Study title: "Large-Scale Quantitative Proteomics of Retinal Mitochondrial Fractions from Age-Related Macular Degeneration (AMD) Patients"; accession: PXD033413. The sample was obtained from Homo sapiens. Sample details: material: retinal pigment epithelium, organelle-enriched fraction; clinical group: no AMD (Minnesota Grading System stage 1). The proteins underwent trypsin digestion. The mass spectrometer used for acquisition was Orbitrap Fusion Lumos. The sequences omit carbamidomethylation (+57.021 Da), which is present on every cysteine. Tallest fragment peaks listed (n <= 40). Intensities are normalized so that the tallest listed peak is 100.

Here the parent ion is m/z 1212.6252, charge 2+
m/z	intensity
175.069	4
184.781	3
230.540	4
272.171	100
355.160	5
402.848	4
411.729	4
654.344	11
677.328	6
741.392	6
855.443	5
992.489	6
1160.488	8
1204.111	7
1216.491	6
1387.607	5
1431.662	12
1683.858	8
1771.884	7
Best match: IPEQSVLLLHACAHNPTGVDPR
Estimated confidence: strong, 90%
Modifications: only the fixed ones
Intensity explained: 73%
Backbone bonds with an ion: 5 of 21
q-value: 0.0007
Protein's organism: Homo sapiens
Measured neutral mass: 2423.236 Da
Labelled peaks:
175.069	4	unassigned
184.781	3	unassigned
230.540	4	unassigned
272.171	100	y2
355.160	5	internal-PEQ
402.848	4	unassigned
411.729	4	unassigned
654.344	11	b6
677.328	6	unassigned
741.392	6	y7
855.443	5	unassigned
992.489	6	y9
1160.488	8	unassigned
1204.111	7	parent-NH3++
1216.491	6	unassigned
1387.607	5	unassigned
1431.662	12	y13
1683.858	8	b15
1771.884	7	unassigned